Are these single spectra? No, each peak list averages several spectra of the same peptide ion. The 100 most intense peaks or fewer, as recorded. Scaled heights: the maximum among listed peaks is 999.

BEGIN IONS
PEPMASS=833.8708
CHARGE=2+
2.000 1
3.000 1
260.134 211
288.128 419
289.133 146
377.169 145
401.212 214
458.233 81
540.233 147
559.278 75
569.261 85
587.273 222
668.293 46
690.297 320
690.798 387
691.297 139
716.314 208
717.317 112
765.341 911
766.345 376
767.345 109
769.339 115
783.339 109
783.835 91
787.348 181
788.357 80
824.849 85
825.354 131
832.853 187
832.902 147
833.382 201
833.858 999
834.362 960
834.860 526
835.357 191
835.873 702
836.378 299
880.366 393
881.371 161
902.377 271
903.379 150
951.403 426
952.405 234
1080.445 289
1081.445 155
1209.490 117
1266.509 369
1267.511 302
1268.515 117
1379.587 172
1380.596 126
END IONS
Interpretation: TWLGEEADPQYSDR 0.99
Theoretical neutral mass: 1665.7271 Da | Order not fixed by the main ion series: S12-R14
Annotated peaks:
| m/z | ion |
|---|---|
| 260.134 | a2 |
| 288.128 | b2 |
| 289.133 | b2 isotope |
| 377.169 | y3 |
| 401.212 | b3 |
| 458.233 | b4 |
| 540.233 | y4 |
| 559.278 | a5 |
| 569.261 | b5-18 |
| 587.273 | b5 |
| 668.293 | y5 |
| 690.297 | y12^2 |
| 690.798 | y12^2 isotope |
| 691.297 | y12^2 2nd isotope |
| 716.314 | b6 |
| 717.317 | b6 isotope |
| 765.341 | y6 |
| 766.345 | y6 isotope |
| 767.345 | y6 2nd isotope |
| 769.339 | b7-18 |
| 783.339 | y13^2 |
| 783.835 | y13^2 isotope |
| 787.348 | b7 |
| 788.357 | b7 isotope |
| 824.849 | precursor-18^2 |
| 825.354 | precursor-18^2 isotope |
| 833.858 | precursor^2 |
| 834.362 | precursor^2 isotope |
| 834.860 | precursor^2 2nd isotope |
| 835.357 | precursor^2 3rd isotope |
| 880.366 | y7 |
| 881.371 | y7 isotope |
| 902.377 | b8 |
| 903.379 | b8 isotope |
| 951.403 | y8 |
| 952.405 | y8 isotope |
| 1080.445 | y9 |
| 1081.445 | y9 isotope |
| 1209.490 | y10 |
| 1266.509 | y11 |
| 1267.511 | y11 isotope |
| 1268.515 | y11 2nd isotope |
| 1379.587 | y12 |
| 1380.596 | y12 isotope |

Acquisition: Species of origin: Zea mays. Acquired with CID fragmentation.